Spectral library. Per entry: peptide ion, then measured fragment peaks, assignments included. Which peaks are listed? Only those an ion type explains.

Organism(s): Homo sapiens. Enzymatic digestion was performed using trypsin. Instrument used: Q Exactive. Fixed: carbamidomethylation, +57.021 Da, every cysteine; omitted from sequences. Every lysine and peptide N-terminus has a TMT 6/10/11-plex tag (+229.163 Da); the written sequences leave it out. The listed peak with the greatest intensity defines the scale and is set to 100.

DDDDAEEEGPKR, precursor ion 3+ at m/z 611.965
1. [112.086, 12] <Imm-R-NH3>
2. [155.081, 6] <int(GP)>
3. [158.092, 13] <y1-NH3>
4. [175.119, 62] <y1>
5. [187.070, 5] <int(DA)>
6. [230.170, 100] <tag ion>
7. [231.061, 5] <int(DD)>
8. [302.098, 6] <int(DDA)>
9. [306.705, 12] <y3-NH3++>
10. [335.216, 10] <y4-NH3++>
11. [343.728, 55] <y4++>
12. [345.197, 18] <b1>
13. [346.087, 6] <int(DDD)>
14. [408.250, 17] <y5++>
15. [460.223, 21] <b2>
16. [472.770, 16] <y6++>
17. [512.340, 6] <int(GPK)>
18. [515.351, 5] <y2-NH3>
19. [572.811, 28] <y8++>
20. [575.250, 35] <b3>
21. [630.325, 8] <y9++>
22. [669.423, 19] <y4-NH3>
23. [686.451, 10] <y4>
24. [687.838, 10] <y10++>
25. [690.277, 93] <b4>
26. [745.351, 10] <y11++>
27. [761.313, 35] <b5>
28. [798.465, 5] <y5-NH3>
29. [815.492, 6] <y5>
30. [862.359, 11] <a6>
31. [890.354, 38] <b6>
32. [991.405, 6] <a7>
33. [1019.396, 15] <b7>
34. [1148.446, 7] <b8>
Certainty: 98%

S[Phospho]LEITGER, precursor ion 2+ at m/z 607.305
1. [112.087, 19] <Imm-R-NH3>
2. [157.108, 6] <y1-H2O>
3. [158.092, 27] <y1-NH3>
4. [175.118, 91] <y1>
5. [230.170, 100] <tag ion>
6. [287.134, 5] <y2-NH3>
7. [288.118, 6] <int(TGE)>
8. [344.156, 9] <y3-NH3>
9. [361.182, 7] <y3>
10. [369.174, 12] <a1>
11. [397.168, 8] <b1>
12. [412.275, 18] <b2-H3PO4>
13. [445.203, 16] <y4-NH3>
14. [462.229, 18] <y4>
15. [541.317, 28] <b3-H3PO4>
16. [558.315, 50] <prec-H3PO4++>
17. [575.313, 25] <y5>
18. [639.294, 11] <b3>
19. [654.401, 11] <b4-H3PO4>
20. [686.344, 5] <y6-H2O>
21. [704.357, 13] <y6>
22. [755.445, 5] <b5-H3PO4>
23. [812.466, 5] <b6-H3PO4>
24. [817.438, 15] <y7>
25. [941.507, 6] <b7-H3PO4>
Certainty: 99%